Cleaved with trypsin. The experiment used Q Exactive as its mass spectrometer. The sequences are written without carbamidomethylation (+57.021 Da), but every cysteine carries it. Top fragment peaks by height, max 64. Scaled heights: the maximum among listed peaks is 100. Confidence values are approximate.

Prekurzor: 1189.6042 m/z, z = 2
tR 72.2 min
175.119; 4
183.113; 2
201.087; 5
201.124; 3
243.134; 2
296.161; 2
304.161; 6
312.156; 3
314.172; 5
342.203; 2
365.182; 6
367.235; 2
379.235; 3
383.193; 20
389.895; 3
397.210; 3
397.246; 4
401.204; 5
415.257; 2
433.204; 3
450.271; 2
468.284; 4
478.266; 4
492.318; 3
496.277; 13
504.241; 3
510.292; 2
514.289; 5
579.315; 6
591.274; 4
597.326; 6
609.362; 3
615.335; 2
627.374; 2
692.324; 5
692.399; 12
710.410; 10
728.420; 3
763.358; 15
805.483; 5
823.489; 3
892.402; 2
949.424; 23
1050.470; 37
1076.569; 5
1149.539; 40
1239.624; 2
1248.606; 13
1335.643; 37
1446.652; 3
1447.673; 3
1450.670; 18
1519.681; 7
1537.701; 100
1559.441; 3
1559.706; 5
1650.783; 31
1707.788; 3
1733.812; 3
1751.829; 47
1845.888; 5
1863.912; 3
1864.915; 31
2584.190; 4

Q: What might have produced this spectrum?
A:
#1 EALSILTISDSVVTGEATSAEER - very high, 99%

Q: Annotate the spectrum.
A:
ion	m/z
y1	175.12
y2	304.16
y3	433.20
y4	504.24
y5	591.27
y6	692.32
y7	763.36
y8	892.40
y9	949.42
y10	1050.47
y11	1149.54
y12	1248.61
y13	1335.64
y14	1450.67
y15	1537.70
y16	1650.78
y17	1751.83
y18	1864.92
b2	201.09
b3	314.17
b4	401.20
b5	514.29
b6	627.37
b7	728.42
y15-H2O	1519.68
y17-H2O	1733.81
b3-H2O	296.16
b4-H2O	383.19
b5-H2O	496.28
b6-H2O	609.36
b7-H2O	710.41
b8-H2O	823.49
internal-LS-H2O	183.11
internal-LS	201.12
internal-SILT	415.26